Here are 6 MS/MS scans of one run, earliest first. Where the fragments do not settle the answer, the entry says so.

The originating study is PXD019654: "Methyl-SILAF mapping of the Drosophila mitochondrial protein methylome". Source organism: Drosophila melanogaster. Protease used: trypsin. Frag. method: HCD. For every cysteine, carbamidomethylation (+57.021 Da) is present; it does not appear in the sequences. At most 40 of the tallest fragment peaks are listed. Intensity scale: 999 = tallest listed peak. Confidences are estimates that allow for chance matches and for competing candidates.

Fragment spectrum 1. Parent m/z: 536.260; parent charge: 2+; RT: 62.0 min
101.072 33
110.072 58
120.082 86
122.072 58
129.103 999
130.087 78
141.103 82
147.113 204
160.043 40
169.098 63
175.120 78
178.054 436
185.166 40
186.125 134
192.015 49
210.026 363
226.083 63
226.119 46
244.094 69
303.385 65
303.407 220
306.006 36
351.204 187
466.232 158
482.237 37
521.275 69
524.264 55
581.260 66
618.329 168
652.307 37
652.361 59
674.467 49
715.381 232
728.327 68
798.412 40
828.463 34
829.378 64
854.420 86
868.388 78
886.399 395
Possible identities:
#1 GKGTFDN(deam)GFK | 99%
Peak identities:
ion	m/z
Imm-F	120.082
y1-H2O	129.103
y1-NH3	130.087
y1	147.113
b2-NH3	169.098
b2	186.125
b3-NH3	226.119
y3	351.204
y4	466.232
y5	581.260
y6	728.327
y7	829.378
y8-H2O	868.388
y8	886.399

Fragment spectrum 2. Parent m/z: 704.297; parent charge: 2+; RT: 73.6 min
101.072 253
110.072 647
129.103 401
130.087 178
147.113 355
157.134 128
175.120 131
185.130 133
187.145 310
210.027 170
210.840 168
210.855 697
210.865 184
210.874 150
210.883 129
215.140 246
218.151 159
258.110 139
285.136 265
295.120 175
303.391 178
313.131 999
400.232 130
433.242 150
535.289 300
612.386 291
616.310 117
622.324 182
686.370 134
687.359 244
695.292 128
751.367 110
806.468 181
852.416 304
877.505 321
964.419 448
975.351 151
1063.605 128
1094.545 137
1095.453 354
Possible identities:
#1 (fo)-FHMGNCAENTAK | 35%
Peak identities:
ion	m/z
Imm-H	110.072
y1-H2O	129.103
y1-NH3	130.087
y1	147.113
y2	218.151
a2	285.136
b2-H2O	295.120
b2	313.131
y4	433.242
precursor-H2O^2+	695.292
y9	964.419
b8	975.351
y10	1095.453

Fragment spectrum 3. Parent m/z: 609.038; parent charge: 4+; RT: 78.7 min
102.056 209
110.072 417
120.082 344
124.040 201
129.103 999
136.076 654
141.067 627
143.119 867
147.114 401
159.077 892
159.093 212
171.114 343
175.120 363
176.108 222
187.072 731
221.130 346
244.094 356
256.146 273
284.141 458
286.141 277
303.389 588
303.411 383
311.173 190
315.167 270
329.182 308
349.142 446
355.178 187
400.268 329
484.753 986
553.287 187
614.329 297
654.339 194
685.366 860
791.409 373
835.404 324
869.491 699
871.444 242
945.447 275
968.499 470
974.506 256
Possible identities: no reliable match

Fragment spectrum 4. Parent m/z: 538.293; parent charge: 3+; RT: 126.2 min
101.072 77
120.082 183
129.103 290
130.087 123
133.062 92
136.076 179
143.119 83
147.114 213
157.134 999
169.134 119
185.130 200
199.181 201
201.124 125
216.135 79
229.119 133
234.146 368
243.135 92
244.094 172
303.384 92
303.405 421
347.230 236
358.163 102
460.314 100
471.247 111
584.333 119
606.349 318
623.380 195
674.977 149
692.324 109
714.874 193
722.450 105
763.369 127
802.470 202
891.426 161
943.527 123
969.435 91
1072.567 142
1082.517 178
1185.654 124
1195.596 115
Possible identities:
#1 ALDQLEAQVYILSK and a sodium ion in place of a proton (+21.982 Da), position not fixed by the fragments | 90%
Peak identities:
ion	m/z
Imm-Q	101.072
y1-H2O	129.103
y1-NH3	130.087
Imm-Y	136.076
y1	147.114
a2	157.134
b2	185.130
internal-LS	201.124
y2-H2O	216.135
internal-LD	229.119
y2	234.146
internal-DQ	244.094
y3	347.230
y4	460.314
y10-H2O^2+	584.333
y5-NH3	606.349
y5	623.380
b6	692.324
y12^2+	714.874
y6	722.450
b7	763.369
b8	891.426
y9	1072.567
y10	1185.654

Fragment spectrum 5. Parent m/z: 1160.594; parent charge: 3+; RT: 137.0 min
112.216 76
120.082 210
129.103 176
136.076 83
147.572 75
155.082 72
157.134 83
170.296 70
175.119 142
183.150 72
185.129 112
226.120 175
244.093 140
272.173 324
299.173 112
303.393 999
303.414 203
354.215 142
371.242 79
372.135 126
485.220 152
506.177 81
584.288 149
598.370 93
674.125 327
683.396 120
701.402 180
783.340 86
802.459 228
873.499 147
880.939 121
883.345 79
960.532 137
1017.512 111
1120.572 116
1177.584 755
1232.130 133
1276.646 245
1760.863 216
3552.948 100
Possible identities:
#1 AINEGGFQSLPQKLSFPGGCLVGCSAGFLNVPR via the M+2 peak | 90%
Peak identities:
ion	m/z
Imm-F	120.082
internal-PG	155.082
a2	157.134
y1	175.119
b2	185.129
internal-PQ	226.120
internal-NE	244.093
y2	272.173
b3	299.173
y3-NH3	354.215
y3	371.242
internal-PGGC	372.135
internal-PGGCL	485.220
internal-PGGCLV	584.288
y5	598.370
internal-PQKLSF	701.402
y7	802.459
y8	873.499
y17^2+	880.939
y9	960.532
b10	1017.512
y10	1120.572
y11	1177.584
y12	1276.646
y17	1760.863

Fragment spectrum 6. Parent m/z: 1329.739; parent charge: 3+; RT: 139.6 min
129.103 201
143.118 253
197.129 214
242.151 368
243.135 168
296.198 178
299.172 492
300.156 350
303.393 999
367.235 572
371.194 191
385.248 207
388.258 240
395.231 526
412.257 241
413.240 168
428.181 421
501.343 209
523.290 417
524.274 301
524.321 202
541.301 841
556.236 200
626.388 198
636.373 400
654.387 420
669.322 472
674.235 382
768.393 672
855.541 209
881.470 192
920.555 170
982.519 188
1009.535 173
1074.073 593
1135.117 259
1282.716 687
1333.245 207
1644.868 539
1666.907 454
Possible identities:
#1 EIGIQLPQSDQLVPVVTPLQGKPYNEENLNGILGALK via the M+2 peak | 70%
#2 EIGIQLPQSDQ(deam)LVPVVTPLQGKPYNEENLNGILGALK via the M+1 peak | 10%
#3 EIGIQLPQ(deam)SDQLVPVVTPLQGKPYNEENLNGILGALK via the M+1 peak | 10%
Peak identities for the leading candidate:
ion	m/z
y1-H2O	129.103
internal-LGA	242.151
b2	243.135
internal-VPV	296.198
internal-GIQ	299.172
b3	300.156
a4	385.248
y4	388.258
b4-H2O	395.231
internal-IGIQ	412.257
b4	413.240
internal-PQSD	428.181
y5	501.343
b5-H2O	523.290
b5-NH3	524.274
internal-PLQGK	524.321
b5	541.301
internal-PQSDQ	556.236
a6	626.388
b6-H2O	636.373
b6	654.387
internal-PQSDQL	669.322
y21^2+	1135.117
y24^2+	1282.716
y15	1644.868